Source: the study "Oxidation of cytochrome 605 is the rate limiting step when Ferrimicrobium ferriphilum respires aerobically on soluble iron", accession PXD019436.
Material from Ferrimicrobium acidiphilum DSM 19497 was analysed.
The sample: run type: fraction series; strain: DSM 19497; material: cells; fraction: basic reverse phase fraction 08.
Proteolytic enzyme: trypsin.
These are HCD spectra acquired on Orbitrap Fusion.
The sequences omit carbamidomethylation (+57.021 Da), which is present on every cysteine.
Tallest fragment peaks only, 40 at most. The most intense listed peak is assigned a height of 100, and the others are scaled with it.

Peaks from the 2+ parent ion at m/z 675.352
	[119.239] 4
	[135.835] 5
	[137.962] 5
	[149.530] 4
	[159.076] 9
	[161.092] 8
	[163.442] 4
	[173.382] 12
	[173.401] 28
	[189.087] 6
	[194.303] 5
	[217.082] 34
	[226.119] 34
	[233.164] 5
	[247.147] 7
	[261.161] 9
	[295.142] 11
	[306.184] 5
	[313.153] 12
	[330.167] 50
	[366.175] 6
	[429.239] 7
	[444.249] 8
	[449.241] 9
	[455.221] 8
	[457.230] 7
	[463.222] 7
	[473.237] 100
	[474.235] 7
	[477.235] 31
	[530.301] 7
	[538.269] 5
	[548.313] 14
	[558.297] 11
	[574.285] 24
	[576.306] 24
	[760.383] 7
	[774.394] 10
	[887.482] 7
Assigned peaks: y2 +AA 161.092 | y5 +PQS 473.237 | y6 +T 574.285 | y8 +VT 774.394 | b2 +SE 217.082 | b3 +I 330.167 | b4 +F 477.235 | b5 +V 576.306 | y5-18 455.221 | b5-18 558.297 | a2 189.087 | a4 449.241 | a5 548.313 | int(SA) 159.076 | int(PQ) 226.119 | int(IF-28) 233.164 | int(FV) 247.147 | int(IF) 261.161 | int(PQS-18) 295.142 | int(PQS) 313.153
ID: SEIFVVTTPQSAA (99%)
Modified residues: none | Chemical formula: C60H96N14O21 | Bonds covered: 7 of 12 | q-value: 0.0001 | Protein match: Iron-sulfur cluster carrier protein (minD, A0A0D8FSW5) | Location: 246-258 | Species: Ferrimicrobium acidiphilum | Precursor neutral mass: 1348.689 Da | Order not fixed by the main ion series: S1-E2, V6-T7, P9-S11